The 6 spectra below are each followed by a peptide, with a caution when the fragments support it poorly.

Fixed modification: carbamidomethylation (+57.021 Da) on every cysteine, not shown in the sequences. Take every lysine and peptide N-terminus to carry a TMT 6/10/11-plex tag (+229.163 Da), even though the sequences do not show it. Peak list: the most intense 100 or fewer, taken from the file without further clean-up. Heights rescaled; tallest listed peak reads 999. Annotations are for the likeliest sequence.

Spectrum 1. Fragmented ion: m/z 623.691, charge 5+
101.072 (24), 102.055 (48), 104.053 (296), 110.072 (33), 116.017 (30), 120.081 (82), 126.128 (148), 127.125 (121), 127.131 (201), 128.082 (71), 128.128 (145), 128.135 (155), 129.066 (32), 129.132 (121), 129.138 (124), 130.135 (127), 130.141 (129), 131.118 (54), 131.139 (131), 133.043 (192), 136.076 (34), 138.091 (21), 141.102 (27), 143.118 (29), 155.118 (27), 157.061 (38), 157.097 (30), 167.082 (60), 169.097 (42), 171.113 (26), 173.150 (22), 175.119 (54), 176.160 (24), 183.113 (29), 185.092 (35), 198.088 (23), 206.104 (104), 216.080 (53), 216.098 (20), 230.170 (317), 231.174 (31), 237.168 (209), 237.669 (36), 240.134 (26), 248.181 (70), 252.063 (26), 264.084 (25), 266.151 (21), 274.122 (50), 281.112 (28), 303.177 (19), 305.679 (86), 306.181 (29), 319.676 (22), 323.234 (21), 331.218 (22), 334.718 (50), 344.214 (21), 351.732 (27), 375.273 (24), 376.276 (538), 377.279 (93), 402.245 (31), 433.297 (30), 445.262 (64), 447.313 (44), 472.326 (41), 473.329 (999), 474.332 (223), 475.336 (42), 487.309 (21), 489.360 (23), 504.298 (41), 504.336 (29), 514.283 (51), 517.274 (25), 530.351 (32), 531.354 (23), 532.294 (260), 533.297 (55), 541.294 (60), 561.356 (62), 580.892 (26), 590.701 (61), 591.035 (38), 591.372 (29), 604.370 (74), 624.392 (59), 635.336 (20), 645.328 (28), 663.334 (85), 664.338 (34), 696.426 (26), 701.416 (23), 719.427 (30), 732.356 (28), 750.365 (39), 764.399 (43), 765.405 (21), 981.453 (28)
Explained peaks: -
ID: not identified

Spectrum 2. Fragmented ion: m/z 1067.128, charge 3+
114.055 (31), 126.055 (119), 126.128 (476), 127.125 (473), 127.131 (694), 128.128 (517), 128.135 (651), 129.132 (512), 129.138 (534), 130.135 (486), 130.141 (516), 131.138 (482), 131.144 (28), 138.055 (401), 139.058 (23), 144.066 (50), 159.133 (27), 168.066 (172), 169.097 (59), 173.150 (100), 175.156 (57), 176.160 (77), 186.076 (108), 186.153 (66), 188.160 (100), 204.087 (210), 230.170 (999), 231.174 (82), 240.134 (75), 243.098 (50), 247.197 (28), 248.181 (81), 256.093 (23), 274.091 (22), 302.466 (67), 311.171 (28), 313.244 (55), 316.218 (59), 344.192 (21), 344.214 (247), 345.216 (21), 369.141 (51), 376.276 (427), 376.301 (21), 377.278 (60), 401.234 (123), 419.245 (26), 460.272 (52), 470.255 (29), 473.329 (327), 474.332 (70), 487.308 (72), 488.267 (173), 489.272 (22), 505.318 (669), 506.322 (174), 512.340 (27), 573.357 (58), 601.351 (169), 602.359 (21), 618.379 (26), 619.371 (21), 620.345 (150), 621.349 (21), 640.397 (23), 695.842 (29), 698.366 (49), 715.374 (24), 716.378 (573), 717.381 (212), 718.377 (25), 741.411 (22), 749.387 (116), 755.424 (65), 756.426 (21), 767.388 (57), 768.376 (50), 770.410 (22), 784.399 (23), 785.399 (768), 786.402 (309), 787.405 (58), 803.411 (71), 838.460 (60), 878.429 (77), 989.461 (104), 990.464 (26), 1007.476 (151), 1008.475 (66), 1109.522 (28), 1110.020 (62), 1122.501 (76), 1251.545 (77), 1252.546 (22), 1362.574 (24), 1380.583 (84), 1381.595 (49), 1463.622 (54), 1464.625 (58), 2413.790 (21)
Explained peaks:
m/z 376.276: y_1
m/z 505.318: y_2
m/z 620.345: y_3
m/z 749.387: y_4
m/z 878.429: y_5
m/z 1007.476: y_6
m/z 1122.501: y_7
m/z 1251.545: y_8
m/z 1380.583: y_9
m/z 344.214: b_1
m/z 401.234: b_2
m/z 488.267: b_3
m/z 601.351: b_4
m/z 716.378: b_5
m/z 487.308: y_2-18
m/z 989.461: y_6-18
m/z 1362.574: y_9-18
m/z 1463.622: y_10-98
m/z 1109.522: y_15-98^2
m/z 470.255: b_3-18
m/z 698.366: b_5-18
m/z 785.399: b_6-98
m/z 770.410: b_11-98^2
m/z 316.218: a_1
m/z 460.272: a_3
m/z 573.357: a_4
m/z 512.340: internal PGK
m/z 640.397: internal PGKQ
m/z 755.424: internal PGKQD
m/z 230.170: tag ion
m/z 126.128: tag reporter
m/z 127.125: tag reporter
m/z 127.131: tag reporter
m/z 128.128: tag reporter
m/z 128.135: tag reporter
m/z 129.132: tag reporter
m/z 129.138: tag reporter
m/z 130.135: tag reporter
m/z 130.141: tag reporter
m/z 131.138: tag reporter
m/z 131.144: tag reporter
m/z 231.174: tag ion 13C
m/z 345.216: b_1 13C
m/z 377.278: y_1 13C
m/z 489.272: b_3 13C
m/z 506.322: y_2 13C
m/z 602.359: b_4 13C
m/z 621.349: y_3 13C
m/z 717.381: b_5 13C
m/z 718.377: b_5 13C2
m/z 756.426: internal PGKQD 13C
m/z 786.402: b_6-98 13C
m/z 787.405: b_6-98 13C2
m/z 990.464: y_6-18 13C
m/z 1008.475: y_6 13C
m/z 1110.020: y_15-98^2 13C
m/z 1252.546: y_8 13C
m/z 1381.595: y_9 13C
m/z 1464.625: y_10-98 13C
ID: NGSLDS[+79.9663]PGKQDT[+79.9663]EEDEEEDEK isolated at M+1
Estimated probability: 55%
Also possible: NGSLDS[+79.9663]PGKQ[+0.9840]DT[+79.9663]EEDEEEDEK (confidence 35%)
The 1 Da shift has two readings: isotope or deamidation.
Taxon: Homo sapiens

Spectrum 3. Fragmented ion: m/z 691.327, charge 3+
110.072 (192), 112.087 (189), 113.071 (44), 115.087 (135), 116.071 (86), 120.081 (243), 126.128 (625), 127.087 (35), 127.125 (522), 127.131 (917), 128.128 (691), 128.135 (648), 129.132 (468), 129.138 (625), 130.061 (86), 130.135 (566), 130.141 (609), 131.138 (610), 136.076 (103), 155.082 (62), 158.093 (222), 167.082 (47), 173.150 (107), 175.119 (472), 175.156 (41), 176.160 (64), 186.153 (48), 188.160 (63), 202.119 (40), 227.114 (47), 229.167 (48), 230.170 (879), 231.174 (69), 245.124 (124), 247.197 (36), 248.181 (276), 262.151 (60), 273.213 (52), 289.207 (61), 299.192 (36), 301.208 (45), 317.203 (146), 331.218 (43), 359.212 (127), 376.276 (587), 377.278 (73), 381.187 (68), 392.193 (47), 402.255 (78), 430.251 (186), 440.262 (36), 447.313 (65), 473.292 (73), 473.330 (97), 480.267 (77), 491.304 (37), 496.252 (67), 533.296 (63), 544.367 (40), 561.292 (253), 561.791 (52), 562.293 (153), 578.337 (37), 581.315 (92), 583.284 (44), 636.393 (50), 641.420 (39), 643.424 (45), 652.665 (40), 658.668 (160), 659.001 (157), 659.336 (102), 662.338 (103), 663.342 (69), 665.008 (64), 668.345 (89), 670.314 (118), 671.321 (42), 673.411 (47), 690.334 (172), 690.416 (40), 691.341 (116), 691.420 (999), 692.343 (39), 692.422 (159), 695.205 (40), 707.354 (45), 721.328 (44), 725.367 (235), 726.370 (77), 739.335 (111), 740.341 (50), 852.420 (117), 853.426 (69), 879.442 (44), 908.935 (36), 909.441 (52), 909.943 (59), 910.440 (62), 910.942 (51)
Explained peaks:
m/z 175.119: y_1
m/z 262.151: y_2
m/z 496.252: y_4
m/z 583.284: y_5
m/z 670.314: y_6
m/z 317.203: b_1
m/z 480.267: b_2
m/z 581.315: b_3
m/z 668.345: b_4
m/z 725.367: b_5
m/z 879.442: b_7
m/z 158.093: y_1-17
m/z 245.124: y_2-17
m/z 392.193: y_3-17
m/z 739.335: y_7-98
m/z 852.420: y_8-98
m/z 707.354: b_5-18
m/z 289.207: a_1
m/z 658.668: p-98^3
m/z 112.087: Imm-R-17
m/z 120.081: Imm-F
m/z 136.076: Imm-Y
m/z 230.170: tag ion
m/z 126.128: tag reporter
m/z 127.125: tag reporter
m/z 127.131: tag reporter
m/z 128.128: tag reporter
m/z 128.135: tag reporter
m/z 129.132: tag reporter
m/z 129.138: tag reporter
m/z 130.135: tag reporter
m/z 130.141: tag reporter
m/z 131.138: tag reporter
m/z 231.174: tag ion 13C
m/z 659.001: p-98^3 13C
m/z 659.336: p-98^3 13C2
m/z 671.321: y_6 13C
m/z 726.370: b_5 13C
m/z 740.341: y_7-98 13C
m/z 853.426: y_8-98 13C
ID: SYTSGPGSRIS[+79.9663]SSSFSR
Estimated probability: 95%
Bonds covered: 11 of 16; Taxon: Homo sapiens

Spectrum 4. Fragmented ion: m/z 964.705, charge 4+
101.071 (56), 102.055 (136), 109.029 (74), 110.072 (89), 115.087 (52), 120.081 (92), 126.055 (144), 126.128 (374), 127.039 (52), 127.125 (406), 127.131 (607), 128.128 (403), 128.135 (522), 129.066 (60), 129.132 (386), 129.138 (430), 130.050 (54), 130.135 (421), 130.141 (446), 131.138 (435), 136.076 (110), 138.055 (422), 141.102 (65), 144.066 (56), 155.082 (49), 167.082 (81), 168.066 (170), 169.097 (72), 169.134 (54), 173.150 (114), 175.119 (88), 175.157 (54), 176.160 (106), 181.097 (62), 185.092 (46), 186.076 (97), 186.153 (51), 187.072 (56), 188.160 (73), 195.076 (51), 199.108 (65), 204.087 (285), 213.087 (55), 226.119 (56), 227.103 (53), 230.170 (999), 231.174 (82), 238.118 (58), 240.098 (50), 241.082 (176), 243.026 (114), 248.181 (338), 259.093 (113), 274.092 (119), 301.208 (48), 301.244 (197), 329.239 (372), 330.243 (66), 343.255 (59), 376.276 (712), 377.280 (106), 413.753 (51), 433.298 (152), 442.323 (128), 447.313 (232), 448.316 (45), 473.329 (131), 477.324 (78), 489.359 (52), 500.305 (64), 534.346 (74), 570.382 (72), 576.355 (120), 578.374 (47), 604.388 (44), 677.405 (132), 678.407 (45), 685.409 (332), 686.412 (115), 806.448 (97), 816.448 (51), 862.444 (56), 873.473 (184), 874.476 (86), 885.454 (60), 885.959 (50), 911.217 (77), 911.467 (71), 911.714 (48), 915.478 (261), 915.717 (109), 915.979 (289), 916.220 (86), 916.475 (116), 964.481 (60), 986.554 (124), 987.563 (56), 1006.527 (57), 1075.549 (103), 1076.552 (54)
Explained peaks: -
ID: unidentified

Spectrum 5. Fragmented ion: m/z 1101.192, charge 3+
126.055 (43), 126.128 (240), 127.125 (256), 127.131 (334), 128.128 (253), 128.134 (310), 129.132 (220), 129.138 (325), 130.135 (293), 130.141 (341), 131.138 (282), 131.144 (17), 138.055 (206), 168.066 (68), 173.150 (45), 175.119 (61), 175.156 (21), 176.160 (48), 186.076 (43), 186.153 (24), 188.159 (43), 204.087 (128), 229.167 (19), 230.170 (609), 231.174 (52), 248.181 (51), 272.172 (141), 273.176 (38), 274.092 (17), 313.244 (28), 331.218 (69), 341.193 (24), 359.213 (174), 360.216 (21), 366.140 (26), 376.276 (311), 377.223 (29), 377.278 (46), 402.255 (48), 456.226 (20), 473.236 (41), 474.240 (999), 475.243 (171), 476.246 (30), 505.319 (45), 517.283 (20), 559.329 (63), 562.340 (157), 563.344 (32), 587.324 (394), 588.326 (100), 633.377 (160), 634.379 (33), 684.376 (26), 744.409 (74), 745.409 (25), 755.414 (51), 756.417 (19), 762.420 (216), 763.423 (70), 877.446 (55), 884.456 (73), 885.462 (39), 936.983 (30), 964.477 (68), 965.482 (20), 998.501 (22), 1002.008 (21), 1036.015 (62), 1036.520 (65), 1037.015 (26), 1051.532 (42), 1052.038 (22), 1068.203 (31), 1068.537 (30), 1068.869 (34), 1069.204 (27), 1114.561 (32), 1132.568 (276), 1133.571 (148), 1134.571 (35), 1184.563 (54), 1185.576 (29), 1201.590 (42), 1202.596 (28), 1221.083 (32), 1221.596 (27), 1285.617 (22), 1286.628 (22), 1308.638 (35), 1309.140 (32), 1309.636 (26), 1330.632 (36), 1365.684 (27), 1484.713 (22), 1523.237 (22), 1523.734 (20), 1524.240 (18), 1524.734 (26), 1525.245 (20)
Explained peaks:
m/z 376.276: y_1
m/z 505.319: y_2
m/z 562.340: y_3
m/z 633.377: y_4
m/z 762.420: y_5
m/z 877.446: y_6
m/z 964.477: y_7
m/z 1132.568: y_9
m/z 359.213: b_1
m/z 474.240: b_2
m/z 587.324: b_3
m/z 684.376: b_4
m/z 755.414: b_5
m/z 884.456: b_6
m/z 998.501: b_7
m/z 1184.563: b_9
m/z 1285.617: b_10
m/z 936.983: b_13^2
m/z 744.409: y_5-18
m/z 1114.561: y_9-18
m/z 1201.590: y_10-98
m/z 1330.632: y_11-98
m/z 1308.638: y_21-98^2
m/z 456.226: b_2-18
m/z 1036.015: b_15-98^2
m/z 1221.083: b_19-98^2
m/z 331.218: a_1
m/z 559.329: a_3
m/z 1068.203: p-98^3
m/z 230.170: tag ion
m/z 126.128: tag reporter
m/z 127.125: tag reporter
m/z 127.131: tag reporter
m/z 128.128: tag reporter
m/z 128.134: tag reporter
m/z 129.132: tag reporter
m/z 129.138: tag reporter
m/z 130.135: tag reporter
m/z 130.141: tag reporter
m/z 131.138: tag reporter
m/z 131.144: tag reporter
m/z 231.174: tag ion 13C
m/z 360.216: b_1 13C
m/z 377.278: y_1 13C
m/z 475.243: b_2 13C
m/z 476.246: b_2 13C2
m/z 563.344: y_3 13C
m/z 588.326: b_3 13C
m/z 634.379: y_4 13C
m/z 745.409: y_5-18 13C
m/z 756.417: b_5 13C
m/z 763.423: y_5 13C
m/z 885.462: b_6 13C
m/z 965.482: y_7 13C
m/z 1036.520: b_15-98^2 13C
m/z 1037.015: b_15-98^2 13C2
m/z 1068.537: p-98^3 13C
m/z 1068.869: p-98^3 13C2
m/z 1069.204: p-98^3 13C3
m/z 1133.571: y_9 13C
m/z 1134.571: y_9 13C2
m/z 1185.576: b_9 13C
m/z 1202.596: y_10-98 13C
m/z 1221.596: b_19-98^2 13C
m/z 1286.628: b_10 13C
m/z 1309.140: y_21-98^2 13C
m/z 1309.636: y_21-98^2 13C2
ID: EDLPAENGETKTEES[+79.9663]PASDEAGEK isolated at M+1
Estimated probability: 99%
Bonds covered: 18 of 23; Taxon: Homo sapiens

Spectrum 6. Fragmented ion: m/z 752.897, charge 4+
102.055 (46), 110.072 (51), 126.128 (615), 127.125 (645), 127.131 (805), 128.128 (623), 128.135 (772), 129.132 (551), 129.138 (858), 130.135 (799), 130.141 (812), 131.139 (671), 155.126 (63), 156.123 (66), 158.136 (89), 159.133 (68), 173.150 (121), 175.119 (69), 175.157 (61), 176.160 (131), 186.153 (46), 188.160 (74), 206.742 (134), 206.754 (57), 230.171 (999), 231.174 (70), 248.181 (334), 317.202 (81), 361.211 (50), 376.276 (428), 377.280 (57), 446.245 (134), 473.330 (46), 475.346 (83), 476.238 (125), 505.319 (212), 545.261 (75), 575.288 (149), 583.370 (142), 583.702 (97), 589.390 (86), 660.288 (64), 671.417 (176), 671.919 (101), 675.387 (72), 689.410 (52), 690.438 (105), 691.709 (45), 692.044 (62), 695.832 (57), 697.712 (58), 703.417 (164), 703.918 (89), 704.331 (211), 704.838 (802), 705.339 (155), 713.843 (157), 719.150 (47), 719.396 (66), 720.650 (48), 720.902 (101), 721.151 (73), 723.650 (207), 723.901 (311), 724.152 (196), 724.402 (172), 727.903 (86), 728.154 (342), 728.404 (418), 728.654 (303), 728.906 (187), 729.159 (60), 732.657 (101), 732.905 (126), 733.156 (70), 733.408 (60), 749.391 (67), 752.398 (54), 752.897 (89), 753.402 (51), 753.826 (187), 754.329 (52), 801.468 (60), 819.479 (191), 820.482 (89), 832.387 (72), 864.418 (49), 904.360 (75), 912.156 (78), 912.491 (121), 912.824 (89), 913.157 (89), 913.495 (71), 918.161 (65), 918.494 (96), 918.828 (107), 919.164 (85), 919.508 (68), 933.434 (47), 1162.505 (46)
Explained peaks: -
ID: not identified

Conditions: Taxonomy: Homo sapiens. Note that the instrument was Q Exactive.